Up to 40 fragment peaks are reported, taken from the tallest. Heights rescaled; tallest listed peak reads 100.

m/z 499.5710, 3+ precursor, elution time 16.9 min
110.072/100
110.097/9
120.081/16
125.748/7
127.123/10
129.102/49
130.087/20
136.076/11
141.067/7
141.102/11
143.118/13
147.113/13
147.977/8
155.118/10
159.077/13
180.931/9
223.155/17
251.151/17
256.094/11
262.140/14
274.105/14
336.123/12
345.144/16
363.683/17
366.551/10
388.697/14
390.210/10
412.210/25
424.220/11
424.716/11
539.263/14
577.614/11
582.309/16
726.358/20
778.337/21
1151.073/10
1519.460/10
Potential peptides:
  HLM[Oxidation]ALHGAVC[Carbamidomethyl]EDK, probability 99%
Molecular formula: C62H101N19O20S2
Precursor mass error: +0.0 ppm
Intensity explained: 48%
Bonds covered: 7 of 12
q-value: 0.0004
Neutral mass: 1495.691 Da
Order not shown by the fragments: H1-L2, M3-L5, V9-E11
Ions assigned:
110.072	imm H
129.102	y1-H2O
130.087	y1-NH3
147.113	y1
223.155	a2
251.151	b2
262.140	y2
388.697	b7 2+
424.220	b8 2+
582.309	b5
778.337	y7

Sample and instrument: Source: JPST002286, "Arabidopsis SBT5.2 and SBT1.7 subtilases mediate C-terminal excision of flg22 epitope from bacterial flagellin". Conditions of this sample: organism: Arabidopsis thaliana; strain: Columbia; material: submerged culture medium; genotype: wild type; medium: B5 liquid medium with 1% sucrose; extract: Lys-C/trypsin digest. The enzyme used for digestion was trypsin. The mass spectrometer used was Q Exactive, with HCD as the fragmentation method.